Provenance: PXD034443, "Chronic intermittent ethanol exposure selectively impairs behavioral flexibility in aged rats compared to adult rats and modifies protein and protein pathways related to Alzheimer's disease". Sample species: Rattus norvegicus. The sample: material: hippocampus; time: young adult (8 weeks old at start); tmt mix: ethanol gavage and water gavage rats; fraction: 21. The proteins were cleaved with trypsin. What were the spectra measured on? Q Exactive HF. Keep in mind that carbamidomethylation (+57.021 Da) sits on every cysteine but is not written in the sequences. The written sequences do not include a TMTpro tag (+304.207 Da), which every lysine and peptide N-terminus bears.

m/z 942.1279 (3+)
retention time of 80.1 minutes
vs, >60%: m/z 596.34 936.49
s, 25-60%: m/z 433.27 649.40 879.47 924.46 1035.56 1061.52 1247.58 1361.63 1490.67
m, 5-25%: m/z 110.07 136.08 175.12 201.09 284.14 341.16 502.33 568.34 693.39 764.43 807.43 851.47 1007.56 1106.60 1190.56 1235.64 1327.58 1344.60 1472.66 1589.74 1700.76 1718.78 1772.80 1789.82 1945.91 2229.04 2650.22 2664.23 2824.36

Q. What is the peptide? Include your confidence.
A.
  QYPWGVAEVENGEHCDFTILR [99%]

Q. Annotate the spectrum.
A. 110.07 (imm(H)), 136.08 (imm(Y)), 175.12 (y1), 201.09 (int(AE)), 284.14 (int(PW)), 341.16 (int(PWG)), 433.27 (b1), 502.33 (y4), 568.34 (a2), 596.34 (b2), 649.40 (y5), 693.39 (b3), 764.43 (y6), 851.47 (a4), 879.47 (b4), 924.46 (y7), 936.49 (b5), 1007.56 (a6), 1035.56 (b6), 1061.52 (y8), 1106.60 (b7), 1190.56 (y9), 1235.64 (b8), 1247.58 (y10), 1344.60 (y11-17), 1361.63 (y11), 1472.66 (y12-18), 1490.67 (y12), 1589.74 (y13), 1700.76 (y14-18), 1718.78 (y14), 1772.80 (y15-17), 1789.82 (y15), 1945.91 (y17), 2229.04 (y19), 2824.36 (precursor)

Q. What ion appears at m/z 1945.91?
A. Peak at m/z 1945.91, assigned y17: the last 17 residues (GVAEVENGEHCDFTILR), charge 1+.

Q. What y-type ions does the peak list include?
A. y1, y4, y5, y6, y7, y8, y9, y10, y11, y12, y13, y14, y15, y17 and y19.